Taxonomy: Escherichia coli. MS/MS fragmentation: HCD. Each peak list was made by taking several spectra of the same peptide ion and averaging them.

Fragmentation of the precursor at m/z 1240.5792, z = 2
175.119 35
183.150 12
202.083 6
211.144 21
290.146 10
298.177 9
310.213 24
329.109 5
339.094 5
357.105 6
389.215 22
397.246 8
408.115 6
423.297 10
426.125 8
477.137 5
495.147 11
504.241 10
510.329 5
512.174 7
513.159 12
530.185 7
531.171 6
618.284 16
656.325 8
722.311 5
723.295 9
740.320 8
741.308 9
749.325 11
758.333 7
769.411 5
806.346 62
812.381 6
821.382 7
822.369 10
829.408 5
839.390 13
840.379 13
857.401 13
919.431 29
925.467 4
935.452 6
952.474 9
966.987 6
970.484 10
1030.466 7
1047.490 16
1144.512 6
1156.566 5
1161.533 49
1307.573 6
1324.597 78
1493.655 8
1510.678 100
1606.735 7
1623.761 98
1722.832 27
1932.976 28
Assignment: SNN(+0.98)GSSPLVLWYNQLGMNDVDR, 90%; or SN(+0.98)NGSSPLVLWYNQLGMNDVDR, 5%
Calculated monoisotopic mass: 2479.1438 Da
Bonds covered: 16 of 21
Source protein: Phosphoenolpyruvate synthase (ppsA, P23538)
Labelled peaks, assuming the first:
1510.678: y12
1623.761: y13
1324.597: y11
806.346: y7
1161.533: y10
175.119: y1
919.431: y8
1932.976: y16
1722.832: y14
310.213: int(PLV)
389.215: y3
211.144: int(PL)
1047.490: y9
618.284: y5
857.401: b9
839.390: b9-H2O
840.379: b9-NH3
183.150: int(PL-CO)
749.325: y6
423.297: int(PLVL)
290.146: y2
970.484: b10
504.241: y4
741.308: b8-NH3
298.177: int(SPL)
952.474: b10-H2O
740.320: b8-H2O
397.246: int(SPLV)
1493.655: y12-NH3
530.185: b6-H2O
758.333: b8
1606.735: y13-NH3
1030.466: y9-NH3
966.987: y16^2
812.381: y13^2
357.105: b4-NH3
531.171: b6-NH3
1307.573: y11-NH3
1144.512: y10-NH3
202.083: b2
829.408: a9
1156.566: b11